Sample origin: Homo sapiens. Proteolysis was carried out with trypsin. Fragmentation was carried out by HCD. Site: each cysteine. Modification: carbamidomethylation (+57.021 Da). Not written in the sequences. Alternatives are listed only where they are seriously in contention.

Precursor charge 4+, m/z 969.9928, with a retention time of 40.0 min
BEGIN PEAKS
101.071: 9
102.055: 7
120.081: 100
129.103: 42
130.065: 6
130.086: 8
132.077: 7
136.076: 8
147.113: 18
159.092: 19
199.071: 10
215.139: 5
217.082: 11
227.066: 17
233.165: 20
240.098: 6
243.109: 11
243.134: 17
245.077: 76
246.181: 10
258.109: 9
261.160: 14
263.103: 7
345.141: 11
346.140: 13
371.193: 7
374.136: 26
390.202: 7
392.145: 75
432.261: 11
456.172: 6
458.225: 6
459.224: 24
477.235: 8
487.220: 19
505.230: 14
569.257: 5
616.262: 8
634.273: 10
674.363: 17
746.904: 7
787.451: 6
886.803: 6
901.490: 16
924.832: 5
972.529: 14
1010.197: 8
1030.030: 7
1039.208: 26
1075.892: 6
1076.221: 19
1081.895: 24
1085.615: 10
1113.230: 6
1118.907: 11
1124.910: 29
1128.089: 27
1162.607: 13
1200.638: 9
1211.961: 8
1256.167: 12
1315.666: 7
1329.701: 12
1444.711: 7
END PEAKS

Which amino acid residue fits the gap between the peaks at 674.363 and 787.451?
Observed difference: 113.088. Matching residue: leucine or isoleucine (L/I). Residue mass: 113.084.

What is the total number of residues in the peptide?
34 residues.

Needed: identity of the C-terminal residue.
Lysine (K)

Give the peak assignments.
147.113: y1; 246.181: y2; 432.261: y3; 674.363: y5; 787.451: y6; 901.490: y7; 972.529: y8; 1085.615: y9; 1200.638: y10; 1315.666: y11; 1444.711: y12; 1030.030: y18^2; 1128.089: y20^2; 1256.167: y23^2; 1329.701: y24^2; 886.803: y24^3; 1010.197: y27^3; 1039.208: y28^3; 1081.895: y29^3; 1124.910: y30^3; 1162.607: y31^3; 245.077: b2; 392.145: b3; 505.230: b4; 634.273: b5; 129.103: y1-H2O; 130.086: y1-NH3; 227.066: b2-H2O; 374.136: b3-H2O; 487.220: b4-H2O; 616.262: b5-H2O; 102.055: a1; 217.082: a2; 477.235: a4; 215.139: internal LT; 233.165: internal FL-CO; 240.098: internal EQ-H2O; 243.109: internal NQ; 243.134: internal LE; 258.109: internal EQ; 261.160: internal FL; 263.103: internal DF; 345.141: internal EQS; 371.193: internal LEQ; 390.202: internal FLE; 458.225: internal LEQS; 101.071: Q immonium; 120.081: F immonium; 159.092: W immonium

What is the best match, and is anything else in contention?
EDFLEQSEQLFGAKPVSLTGKQEDDLANINQWVK
Probability correct: 99%

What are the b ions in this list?
b2, b3, b4 and b5.